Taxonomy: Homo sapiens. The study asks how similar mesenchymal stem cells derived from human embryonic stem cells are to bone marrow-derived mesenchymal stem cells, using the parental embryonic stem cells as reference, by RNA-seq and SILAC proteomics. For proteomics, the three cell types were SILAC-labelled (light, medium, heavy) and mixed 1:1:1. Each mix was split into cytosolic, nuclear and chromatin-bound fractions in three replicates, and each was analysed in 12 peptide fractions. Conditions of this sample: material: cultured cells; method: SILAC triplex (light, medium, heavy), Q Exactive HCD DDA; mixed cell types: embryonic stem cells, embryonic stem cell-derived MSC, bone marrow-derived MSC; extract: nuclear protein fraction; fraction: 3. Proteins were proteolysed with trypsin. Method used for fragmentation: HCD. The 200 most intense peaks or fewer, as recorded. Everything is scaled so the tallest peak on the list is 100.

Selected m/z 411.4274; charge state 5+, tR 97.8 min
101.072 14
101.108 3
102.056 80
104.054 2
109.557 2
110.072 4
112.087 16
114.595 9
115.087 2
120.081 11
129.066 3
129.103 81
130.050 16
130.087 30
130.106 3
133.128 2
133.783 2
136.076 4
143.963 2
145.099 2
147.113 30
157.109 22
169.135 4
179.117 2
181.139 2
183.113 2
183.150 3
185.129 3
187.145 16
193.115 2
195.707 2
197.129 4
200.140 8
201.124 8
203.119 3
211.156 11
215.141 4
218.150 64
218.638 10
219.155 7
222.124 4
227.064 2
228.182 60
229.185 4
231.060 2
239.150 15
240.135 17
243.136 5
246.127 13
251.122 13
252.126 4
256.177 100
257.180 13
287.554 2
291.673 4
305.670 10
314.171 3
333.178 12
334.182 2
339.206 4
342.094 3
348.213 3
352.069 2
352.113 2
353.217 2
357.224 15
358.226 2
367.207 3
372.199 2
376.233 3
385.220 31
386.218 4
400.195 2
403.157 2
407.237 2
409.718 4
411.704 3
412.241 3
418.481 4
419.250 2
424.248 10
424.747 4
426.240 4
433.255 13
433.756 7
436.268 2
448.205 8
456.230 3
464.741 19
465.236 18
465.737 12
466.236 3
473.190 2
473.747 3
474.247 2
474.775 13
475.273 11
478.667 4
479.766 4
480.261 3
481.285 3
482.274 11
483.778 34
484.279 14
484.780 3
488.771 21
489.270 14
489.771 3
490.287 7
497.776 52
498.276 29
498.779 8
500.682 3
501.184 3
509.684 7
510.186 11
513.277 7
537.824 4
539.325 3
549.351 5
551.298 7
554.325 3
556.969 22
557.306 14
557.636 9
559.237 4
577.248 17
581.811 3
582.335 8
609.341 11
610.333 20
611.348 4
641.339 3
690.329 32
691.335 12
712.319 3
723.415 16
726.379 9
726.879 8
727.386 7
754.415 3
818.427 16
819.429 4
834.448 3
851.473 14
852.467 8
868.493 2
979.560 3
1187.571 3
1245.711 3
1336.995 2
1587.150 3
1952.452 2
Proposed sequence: RVEPLRNELQKLEDDAK
P(correct): 99%
Mods: none
Error: +2.1 ppm
Neutral mass: 2052.101 Da
Labelled peaks:
- imm(Q), 101.07
- imm(K), 101.11
- imm(E), 102.06
- imm(R-17), 112.09
- b2-17^2+, 120.08
- y1-18, 129.10
- y1-17, 130.09
- y1-18 isotope, 130.11
- y1, 147.11
- b3^2+, 193.12
- y2-18, 200.14
- y2-17, 201.12
- int. EL-28, 215.14
- y2, 218.15
- y2 isotope, 219.16
- a2, 228.18
- a2 isotope, 229.19
- int. DD, 231.06
- b2-17, 239.15
- int. EL, 243.14
- b2, 256.18
- b2 isotope, 257.18
- y3, 333.18
- y3 isotope, 334.18
- a3, 357.22
- a3 isotope, 358.23
- b3-18, 367.21
- b6^2+, 376.23
- b3, 385.22
- int. RNE, 400.20
- y7^2+, 409.72
- b7-18^2+, 424.25
- b7-18^2+ isotope, 424.75
- b7^2+, 433.26
- b7^2+ isotope, 433.76
- y4, 448.21
- y8-18^2+, 464.74
- y8-17^2+, 465.24
- y8-17^2+ isotope, 465.74
- y8-17^2+ 2nd isotope, 466.24
- int. LEDD, 473.19
- y8^2+, 473.75
- y8^2+ isotope, 474.25
- b4, 482.27
- b8-18^2+, 488.77
- b8-18^2+ isotope, 489.27
- b8-18^2+ 2nd isotope, 489.77
- b8^2+, 497.78
- b8^2+ isotope, 498.28
- b8^2+ 2nd isotope, 498.78
- int. LRNE, 513.28
- y14^3+, 556.97
- y14^3+ isotope, 557.31
- y14^3+ 2nd isotope, 557.64
- y5-18, 559.24
- y5, 577.25
- b10-18^2+, 609.34
- int. PLRNE, 610.33
- y6, 690.33
- y6 isotope, 691.34
- int. PLRNEL, 723.42
- y7, 818.43
- y7 isotope, 819.43